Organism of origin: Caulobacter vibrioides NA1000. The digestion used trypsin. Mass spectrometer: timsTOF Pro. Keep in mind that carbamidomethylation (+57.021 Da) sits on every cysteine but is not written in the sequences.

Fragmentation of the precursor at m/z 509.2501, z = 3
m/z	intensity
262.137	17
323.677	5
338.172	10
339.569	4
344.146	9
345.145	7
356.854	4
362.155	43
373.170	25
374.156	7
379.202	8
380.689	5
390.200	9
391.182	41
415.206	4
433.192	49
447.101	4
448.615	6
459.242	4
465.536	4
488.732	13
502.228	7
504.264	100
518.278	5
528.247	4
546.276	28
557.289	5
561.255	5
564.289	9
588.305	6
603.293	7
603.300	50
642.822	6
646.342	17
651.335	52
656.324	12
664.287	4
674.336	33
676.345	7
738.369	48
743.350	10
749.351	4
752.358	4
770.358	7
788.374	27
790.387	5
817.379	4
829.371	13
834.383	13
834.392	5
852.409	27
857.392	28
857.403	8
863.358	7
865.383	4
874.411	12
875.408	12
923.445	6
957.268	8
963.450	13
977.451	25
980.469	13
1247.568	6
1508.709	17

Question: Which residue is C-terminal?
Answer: Residue: lysine (K).

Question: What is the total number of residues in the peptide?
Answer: It has 14 residues.

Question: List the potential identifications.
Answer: SHHALGANSFIEDK
Confidence: confident, 99%

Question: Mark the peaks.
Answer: 262.137 -> y2, 391.182 -> y3, 504.264 -> y4, 651.335 -> y5, 738.369 -> y6, 852.409 -> y7, 923.445 -> y8, 980.469 -> y9, 362.155 -> b3, 433.192 -> b4, 546.276 -> b5, 603.300 -> b6, 674.336 -> b7, 788.374 -> b8, 875.408 -> b9, 373.170 -> y3-H2O, 374.156 -> y3-NH3, 834.392 -> y7-H2O, 963.450 -> y9-NH3, 642.822 -> y12-NH3++, 344.146 -> b3-H2O, 656.324 -> b7-H2O, 770.358 -> b8-H2O, 857.403 -> b9-H2O, 1247.568 -> b12-NH3, 646.342 -> a7, 390.200 -> internal-FIE, 459.242 -> internal-HHAL

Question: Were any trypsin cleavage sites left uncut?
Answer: Missed sites: 0.